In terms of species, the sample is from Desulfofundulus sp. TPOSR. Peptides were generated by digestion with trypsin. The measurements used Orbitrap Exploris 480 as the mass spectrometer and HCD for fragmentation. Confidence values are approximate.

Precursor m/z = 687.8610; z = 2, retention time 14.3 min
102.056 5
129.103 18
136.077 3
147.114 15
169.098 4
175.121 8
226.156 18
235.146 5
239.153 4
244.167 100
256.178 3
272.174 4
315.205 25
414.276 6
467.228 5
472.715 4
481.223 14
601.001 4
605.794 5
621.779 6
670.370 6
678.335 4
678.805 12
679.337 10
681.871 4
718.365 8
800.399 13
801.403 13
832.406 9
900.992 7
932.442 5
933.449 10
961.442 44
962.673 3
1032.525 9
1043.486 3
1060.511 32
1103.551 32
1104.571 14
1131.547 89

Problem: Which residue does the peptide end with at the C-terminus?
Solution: Lysine, symbol K.

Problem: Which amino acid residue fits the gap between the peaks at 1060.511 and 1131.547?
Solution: That is a gap of 71.036, so it matches alanine (A) (residue mass 71.037).

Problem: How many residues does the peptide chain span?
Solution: Residue count: 12.

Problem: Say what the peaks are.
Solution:
102.056: Imm-E
129.103: y1-H2O
147.114: y1
169.098: int. AP
226.156: y2-H2O
239.153: b2-NH3
244.167: y2
256.178: b2
315.205: y3
414.276: y4
472.715: b8-NH3 2+
481.223: b8 2+
605.794: b11-H2O 2+
679.337: precursor-NH3 2+
718.365: b6
832.406: b7
933.449: a8
961.442: b8
1043.486: b9-NH3
1060.511: b9
1103.551: a10
1131.547: b10

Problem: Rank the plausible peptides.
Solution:
  VRDFAENEVAPK | 99%

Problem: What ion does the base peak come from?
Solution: The m/z 244.167 peak is y2, meaning the last 2 residues (PK), charge 1+.